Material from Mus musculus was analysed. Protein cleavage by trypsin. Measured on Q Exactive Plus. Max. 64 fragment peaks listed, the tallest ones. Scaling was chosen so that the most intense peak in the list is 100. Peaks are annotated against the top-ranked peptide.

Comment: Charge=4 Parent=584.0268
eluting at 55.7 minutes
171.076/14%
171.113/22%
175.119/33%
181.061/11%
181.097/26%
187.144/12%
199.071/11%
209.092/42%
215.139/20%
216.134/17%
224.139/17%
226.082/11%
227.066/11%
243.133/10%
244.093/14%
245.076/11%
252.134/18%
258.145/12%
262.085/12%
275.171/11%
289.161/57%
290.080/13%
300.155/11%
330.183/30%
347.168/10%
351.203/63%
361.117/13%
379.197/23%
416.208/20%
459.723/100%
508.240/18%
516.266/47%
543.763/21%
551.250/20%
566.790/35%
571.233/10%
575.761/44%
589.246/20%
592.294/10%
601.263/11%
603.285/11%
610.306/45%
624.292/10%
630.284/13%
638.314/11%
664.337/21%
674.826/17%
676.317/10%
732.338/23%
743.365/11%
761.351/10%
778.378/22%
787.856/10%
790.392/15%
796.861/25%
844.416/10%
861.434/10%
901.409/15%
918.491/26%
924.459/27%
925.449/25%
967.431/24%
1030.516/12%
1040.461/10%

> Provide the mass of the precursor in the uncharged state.
Take the m/z, subtract 1.00728, multiply what remains by 4, and you get 2332.078 Da.

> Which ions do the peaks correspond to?
m/z 175.119: y1
m/z 289.161: y3
m/z 252.134: y5++
m/z 330.183: y6++
m/z 416.208: y8++
m/z 459.723: y9++
m/z 516.266: y10++
m/z 566.790: y11++
m/z 610.306: y12++
m/z 674.826: y13++
m/z 732.338: y14++
m/z 796.861: y15++
m/z 603.285: y17+++
m/z 601.263: b11++
m/z 901.409: y9-NH3
m/z 787.856: y15-H2O++
m/z 209.092: b2-H2O
m/z 379.197: b4-H2O
m/z 508.240: b5-H2O
m/z 967.431: b9-H2O
m/z 171.113: int(GL)
m/z 187.144: int(TI-CO)
m/z 215.139: int(TI)
m/z 216.134: int(SK)
m/z 227.066: int(ED-H2O)
m/z 243.133: int(LE)
m/z 245.076: int(ED)
m/z 258.145: int(KE)
m/z 300.155: int(GLE)

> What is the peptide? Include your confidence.
EPGLESKEDESTISGDRVDGGR
How sure: firm, 99%

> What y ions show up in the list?
y1, y3, y5, y6, y8, y9, y10, y11, y12, y13, y14, y15 and y17.

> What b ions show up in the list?
b11.

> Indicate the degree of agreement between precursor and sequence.
Computed m/z 584.0267, giving +0.1 ppm error.

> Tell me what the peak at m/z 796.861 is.
m/z 796.861, ion y15++, the last 15 residues (EDESTISGDRVDGGR), charge 2+.